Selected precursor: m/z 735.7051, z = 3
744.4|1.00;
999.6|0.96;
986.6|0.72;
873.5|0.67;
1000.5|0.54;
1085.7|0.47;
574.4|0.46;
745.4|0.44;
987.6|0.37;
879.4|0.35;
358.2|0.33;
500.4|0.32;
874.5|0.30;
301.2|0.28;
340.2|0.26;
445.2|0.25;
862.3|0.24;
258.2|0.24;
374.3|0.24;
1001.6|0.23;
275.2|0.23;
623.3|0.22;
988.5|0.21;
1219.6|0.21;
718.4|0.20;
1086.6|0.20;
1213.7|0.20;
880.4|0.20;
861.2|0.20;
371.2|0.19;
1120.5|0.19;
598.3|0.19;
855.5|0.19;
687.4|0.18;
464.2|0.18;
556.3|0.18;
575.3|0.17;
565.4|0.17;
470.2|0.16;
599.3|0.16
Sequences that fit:
#1 ADNYTADQIQVLEGLEAVQK - 99%
Molecular formula: C95H153N25O35
Bond coverage: 14 of 19
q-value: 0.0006
Observed mass: 2204.093 Da
Residues whose order the peaks leave open: A1-N3, A6-Q8, Q19-K20
Peak annotations:
ion	m/z
y2-NH3	258.2
y2	275.2
b3	301.2
y3	374.3
y4	445.2
b4	464.2
y5-H2O	556.3
b5	565.4
y5	574.4
y5 iso1	575.3
y6	687.4
y7	744.4
y7 iso1	745.4
y8-H2O	855.5
y8	873.5
y8 iso1	874.5
b8	879.4
b8 iso1	880.4
y9	986.6
y9 iso1	987.6
y10	1085.7
y10 iso1	1086.6
b10	1120.5
y11	1213.7
b11	1219.6

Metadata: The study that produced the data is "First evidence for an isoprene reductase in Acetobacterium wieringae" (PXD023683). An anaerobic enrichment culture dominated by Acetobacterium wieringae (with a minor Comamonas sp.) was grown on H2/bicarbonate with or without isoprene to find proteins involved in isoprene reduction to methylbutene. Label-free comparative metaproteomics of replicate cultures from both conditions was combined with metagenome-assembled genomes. Conditions of this sample: organism: enrichment culture (Acetobacterium wieringae and Comamonas sp.); material: cells; medium: H2/bicarbonate minimal medium; treatment: no isoprene; time: 10 days. The digest was prepared with trypsin. The spectra come from Orbitrap Fusion Lumos, and fragmentation was by HCD. Fragment masses are of low resolution, good to about 0.5 m/z.